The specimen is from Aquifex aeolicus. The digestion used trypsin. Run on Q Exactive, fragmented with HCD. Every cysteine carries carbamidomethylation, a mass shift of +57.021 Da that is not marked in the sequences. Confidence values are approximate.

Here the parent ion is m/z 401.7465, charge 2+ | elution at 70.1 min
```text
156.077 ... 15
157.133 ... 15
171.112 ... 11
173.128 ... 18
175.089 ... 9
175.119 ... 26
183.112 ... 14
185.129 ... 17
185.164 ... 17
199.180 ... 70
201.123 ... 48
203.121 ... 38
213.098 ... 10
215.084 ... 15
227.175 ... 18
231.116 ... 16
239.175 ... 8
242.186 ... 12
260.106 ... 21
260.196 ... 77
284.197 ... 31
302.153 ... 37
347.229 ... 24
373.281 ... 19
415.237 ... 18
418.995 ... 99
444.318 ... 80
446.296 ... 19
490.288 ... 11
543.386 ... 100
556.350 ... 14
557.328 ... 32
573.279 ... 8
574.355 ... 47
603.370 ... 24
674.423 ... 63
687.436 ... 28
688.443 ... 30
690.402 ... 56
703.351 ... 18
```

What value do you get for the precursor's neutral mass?
Computed: 801.478 Da. Method: (m/z − 1.00728) × 2.

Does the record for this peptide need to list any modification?
None to report.

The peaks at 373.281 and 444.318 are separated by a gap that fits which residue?
The peaks are 71.037 apart, matching alanine (A) with residue mass 71.037.

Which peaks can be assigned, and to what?
m/z 260.196: y2
m/z 373.281: y3
m/z 444.318: y4
m/z 543.386: y5
m/z 674.423: y6
m/z 260.106: b3
m/z 242.186: y2-H2O
m/z 284.197: internal VAI
m/z 302.153: internal AMV
m/z 415.237: internal MVAI

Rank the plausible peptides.
GAMVAILK
ID confidence: secure, 99%
Other candidates: nothing close
Probably co-isolated: LLQVSLK/2 at m/z 400.77, with b2 227.175, y3 347.229, y4 446.296, y5 574.355, y6 687.436